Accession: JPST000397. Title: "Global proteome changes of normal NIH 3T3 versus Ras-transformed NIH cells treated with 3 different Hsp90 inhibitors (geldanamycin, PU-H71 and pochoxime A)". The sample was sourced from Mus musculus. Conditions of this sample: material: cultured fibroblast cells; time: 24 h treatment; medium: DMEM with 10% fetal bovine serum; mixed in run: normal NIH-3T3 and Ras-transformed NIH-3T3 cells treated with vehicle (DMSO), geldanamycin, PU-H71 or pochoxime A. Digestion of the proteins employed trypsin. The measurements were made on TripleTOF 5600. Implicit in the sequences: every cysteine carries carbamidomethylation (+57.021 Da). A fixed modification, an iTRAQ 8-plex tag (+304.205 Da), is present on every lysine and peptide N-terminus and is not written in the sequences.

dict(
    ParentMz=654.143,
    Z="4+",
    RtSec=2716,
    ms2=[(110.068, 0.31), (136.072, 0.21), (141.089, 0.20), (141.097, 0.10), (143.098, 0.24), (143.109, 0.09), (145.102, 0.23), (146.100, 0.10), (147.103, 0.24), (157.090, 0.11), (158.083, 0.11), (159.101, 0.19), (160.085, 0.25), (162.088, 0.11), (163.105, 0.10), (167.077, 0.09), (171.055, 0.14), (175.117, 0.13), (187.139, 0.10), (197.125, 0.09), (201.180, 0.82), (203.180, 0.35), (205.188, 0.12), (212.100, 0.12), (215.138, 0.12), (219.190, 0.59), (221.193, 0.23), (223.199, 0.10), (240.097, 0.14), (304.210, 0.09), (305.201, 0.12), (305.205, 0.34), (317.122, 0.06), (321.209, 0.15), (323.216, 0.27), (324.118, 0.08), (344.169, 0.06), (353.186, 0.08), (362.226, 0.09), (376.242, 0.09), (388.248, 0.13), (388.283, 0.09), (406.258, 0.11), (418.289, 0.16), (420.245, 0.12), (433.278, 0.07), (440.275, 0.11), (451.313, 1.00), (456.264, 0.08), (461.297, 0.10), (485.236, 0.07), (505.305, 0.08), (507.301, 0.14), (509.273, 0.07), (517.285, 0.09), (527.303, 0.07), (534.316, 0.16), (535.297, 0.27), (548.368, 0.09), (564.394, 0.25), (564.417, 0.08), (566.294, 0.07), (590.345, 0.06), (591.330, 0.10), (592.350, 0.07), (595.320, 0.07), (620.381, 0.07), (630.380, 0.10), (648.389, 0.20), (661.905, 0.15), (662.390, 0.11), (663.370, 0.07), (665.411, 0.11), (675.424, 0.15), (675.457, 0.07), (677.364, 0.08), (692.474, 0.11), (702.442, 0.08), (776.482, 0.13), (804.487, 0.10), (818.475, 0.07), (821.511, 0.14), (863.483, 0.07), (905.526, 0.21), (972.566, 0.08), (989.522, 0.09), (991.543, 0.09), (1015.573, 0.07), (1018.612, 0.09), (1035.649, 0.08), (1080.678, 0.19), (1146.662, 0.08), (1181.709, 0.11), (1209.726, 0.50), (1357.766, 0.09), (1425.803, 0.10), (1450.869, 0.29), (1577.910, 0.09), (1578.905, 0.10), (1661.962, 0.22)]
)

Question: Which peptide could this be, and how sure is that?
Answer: TELKELQQTLEQLK - very high, 99%

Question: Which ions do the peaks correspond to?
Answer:
451.313 → y1
564.394 → y2
692.474 → y3
821.511 → y4
1035.649 → y6
406.258 → b1
535.297 → b2
648.389 → b3
1080.678 → b4
1209.726 → b5
661.905 → b6 2+
1450.869 → b7
1578.905 → b8
675.424 → y3-NH3
804.487 → y4-NH3
1018.612 → y6-NH3
1146.662 → y7-NH3
517.285 → b2-H2O
630.380 → b3-H2O
1661.962 → b9-H2O
507.301 → a2
620.381 → a3

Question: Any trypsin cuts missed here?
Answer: 1 in total, after K4.

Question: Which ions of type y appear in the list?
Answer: y1, y2, y3, y4 and y6.